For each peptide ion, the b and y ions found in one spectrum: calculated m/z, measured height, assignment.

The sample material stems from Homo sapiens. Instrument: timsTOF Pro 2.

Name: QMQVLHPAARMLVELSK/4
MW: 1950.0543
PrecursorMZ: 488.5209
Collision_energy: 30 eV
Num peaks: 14
234.1448 59 y2
260.1064 14 b2
347.2289 23 y3
388.1649 33 b3
476.2715 19 y4
487.2333 19 b4
559.3235 34 y10++
575.3399 18 y5
607.8499 100 y11++
676.3794 28 y12++
688.4240 41 y6
732.9214 37 y13++
1117.6398 20 y10
1214.6925 31 y11

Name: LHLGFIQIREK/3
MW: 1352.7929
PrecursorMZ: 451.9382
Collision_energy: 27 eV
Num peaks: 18
251.1503 41 b2
337.2032 41 y5++
364.2343 43 b3
405.2371 36 b7++
421.2558 71 b4
432.2565 17 y3
495.7902 30 y8++
545.3406 100 y4
552.3322 58 y9++
568.3242 34 b5
604.3510 35 b10++
620.8617 54 y10++
673.3992 98 y5
681.4083 22 b6
786.4832 67 y6
809.4669 23 b7
933.5516 19 y7
990.5731 46 y8

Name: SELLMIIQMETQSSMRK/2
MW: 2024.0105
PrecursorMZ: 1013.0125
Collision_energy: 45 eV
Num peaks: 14
443.2500 73 b4
574.2905 66 b5
608.3185 100 y5
687.3746 44 b6
736.3770 94 y6
837.4247 79 y7
928.5172 48 b8
966.4673 72 y8
1059.5577 34 b9
1225.5664 51 y10
1338.6504 63 y11
1417.7065 48 b12
1451.7345 44 y12
1582.7750 38 y13

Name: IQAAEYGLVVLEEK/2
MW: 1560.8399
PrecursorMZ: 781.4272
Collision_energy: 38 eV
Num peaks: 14
313.1870 83 b3
513.2667 65 b5
617.3505 43 y5
676.3301 70 b6
716.4189 94 y6
733.3516 85 b7
829.5029 85 y7
846.4356 26 b8
886.5244 65 y8
1044.5724 100 b10
1049.5878 80 y9
1157.6565 63 b11
1178.6304 31 y10
1320.7046 8 y12

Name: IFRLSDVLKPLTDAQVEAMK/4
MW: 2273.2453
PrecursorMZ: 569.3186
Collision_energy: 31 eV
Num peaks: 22
278.1533 38 y2
349.1904 35 y3
478.2330 42 y4
536.8293 34 b9++
577.3014 100 y5
585.3557 45 b10++
617.3770 41 b5
641.8977 50 b11++
665.8554 39 y12++
692.4216 40 b12++
705.3600 32 y6
732.4039 55 b6
749.9351 67 b13++
771.9316 47 y14++
776.3971 22 y7
785.4536 35 b14++
831.4723 70 b7
849.4829 26 b15++
891.4241 12 y8
944.5564 33 b8
1072.6514 26 b9
1202.6085 26 y11

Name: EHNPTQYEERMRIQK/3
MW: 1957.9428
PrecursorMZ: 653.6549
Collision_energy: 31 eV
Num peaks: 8
267.1088 46 b2
381.1517 74 b3
545.2953 85 y8++
741.3801 82 y11++
789.9065 75 y12++
846.9279 100 y13++
906.9260 75 b14++
999.4166 9 b8

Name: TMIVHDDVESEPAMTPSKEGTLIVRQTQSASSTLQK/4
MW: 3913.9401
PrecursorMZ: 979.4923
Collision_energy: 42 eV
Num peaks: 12
346.1795 51 b3
367.7058 6 y7++
564.2555 68 b10++
582.3068 40 b5
812.3607 70 b7
1040.4717 42 b9
1127.5038 58 b10
1130.1188 92 y21++
1180.6426 100 y22++
1185.0536 6 b22++
1246.1628 52 y23++
1256.5464 25 b11

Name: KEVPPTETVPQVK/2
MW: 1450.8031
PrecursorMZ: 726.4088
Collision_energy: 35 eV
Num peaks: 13
357.2133 100 b3
454.2660 49 b4
471.2926 88 y4
551.3188 62 b5
570.3610 35 y5
882.4567 30 b8
981.5251 18 b9
998.5517 22 y9
1095.6045 52 y10
1194.6729 56 y11
1206.6365 35 b11
1305.7050 30 b12
1323.7155 17 y12

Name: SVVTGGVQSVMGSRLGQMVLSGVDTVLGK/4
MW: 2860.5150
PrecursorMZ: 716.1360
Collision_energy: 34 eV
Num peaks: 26
286.1761 55 b3
387.2238 67 b4
416.2867 57 y4
438.2453 41 y9++
517.3344 40 y5
600.3351 41 b7
632.3614 39 y6
702.3818 64 y14++
728.3937 74 b8
729.8903 54 b15++
731.4298 49 y7
788.4512 71 y8
815.4258 67 b9
822.4303 37 b17++
875.4833 72 y9
887.9506 61 b18++
909.0011 65 y18++
914.4942 79 b10
974.5214 70 y19++
988.5673 71 y10
1024.0555 68 y20++
1067.5715 100 y21++
1087.6357 26 y11
1131.6008 79 y22++
1181.1351 56 y23++
1288.6804 36 y26++

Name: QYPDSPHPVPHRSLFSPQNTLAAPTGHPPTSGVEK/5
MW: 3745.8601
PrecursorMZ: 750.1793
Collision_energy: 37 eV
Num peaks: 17
407.7189 100 y8++
461.7063 48 b8++
504.2089 26 b4
603.8093 31 y12++
628.2964 26 b11++
639.3279 37 y13++
674.8464 44 y14++
717.3777 23 y7
731.3884 22 y15++
749.8629 36 b13++
814.4305 36 y8
838.9338 31 y17++
1008.5109 33 y10
1021.4738 22 b9
1093.0323 32 b19++
1206.6113 27 y12
1246.6482 4 y24++

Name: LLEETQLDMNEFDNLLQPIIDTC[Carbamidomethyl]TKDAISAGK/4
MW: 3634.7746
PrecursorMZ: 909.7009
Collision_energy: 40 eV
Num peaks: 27
227.1754 24 b2
356.2180 30 b3
362.2034 33 y4
485.2606 27 b4
586.3083 32 b5
633.8033 36 y12++
661.3515 8 y7
690.3454 33 y13++
714.3668 40 b6
746.8875 66 y14++
789.4465 6 y8
795.4138 72 y15++
827.4509 34 b7
859.4431 100 y16++
915.9851 42 y17++
942.4778 24 b8
972.5272 47 y18++
1029.5486 24 y19++
1050.5248 32 y10
1073.5183 17 b9
1087.0621 30 y20++
1160.5963 22 y21++
1225.1176 24 y22++
1282.1390 22 y23++
1316.6039 17 b11
1379.6835 29 y13
1589.8203 29 y15